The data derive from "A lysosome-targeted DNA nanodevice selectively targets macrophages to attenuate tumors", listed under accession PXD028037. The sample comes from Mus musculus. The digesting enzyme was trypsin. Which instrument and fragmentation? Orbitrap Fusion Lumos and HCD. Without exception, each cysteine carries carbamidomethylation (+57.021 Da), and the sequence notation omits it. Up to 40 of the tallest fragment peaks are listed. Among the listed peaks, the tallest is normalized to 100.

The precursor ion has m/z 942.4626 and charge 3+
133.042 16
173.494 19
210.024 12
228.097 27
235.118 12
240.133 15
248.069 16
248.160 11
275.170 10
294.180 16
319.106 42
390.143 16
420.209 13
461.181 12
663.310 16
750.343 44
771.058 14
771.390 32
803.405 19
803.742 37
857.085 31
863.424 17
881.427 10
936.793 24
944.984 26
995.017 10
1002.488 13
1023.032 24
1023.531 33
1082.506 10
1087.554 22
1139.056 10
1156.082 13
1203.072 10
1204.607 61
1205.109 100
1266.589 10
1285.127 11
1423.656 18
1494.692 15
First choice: ASVCPHEGVPRPSGSLELECLQQFK
Assignment confidence: very likely
Alternatives: n/a
Mods: only the fixed ones
Calculated monoisotopic mass: 2824.3636 Da
Share of listed intensity explained: 42%
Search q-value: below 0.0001
Protein match: Hexokinase-3 (Hk3, Q3TRM8)
Protein positions: 15-39
Stretches of unproven order: A1-C4, G8-V9, P10-Q23, F24-K25
Peak labels:
* 1205.109 = y21^2 isotope
* 1204.607 = y21^2
* 1023.531 = y18^2 isotope
* 944.984 = y16^2
* 1023.032 = y18^2
* 936.793 = p-NH3^3
* 1087.554 = y19^2
* 294.180 = y2
* 133.042 = immonium C(cam)
* 240.133 = b3-H2O
* 1156.082 = y20^2
* 1266.589 = b23^2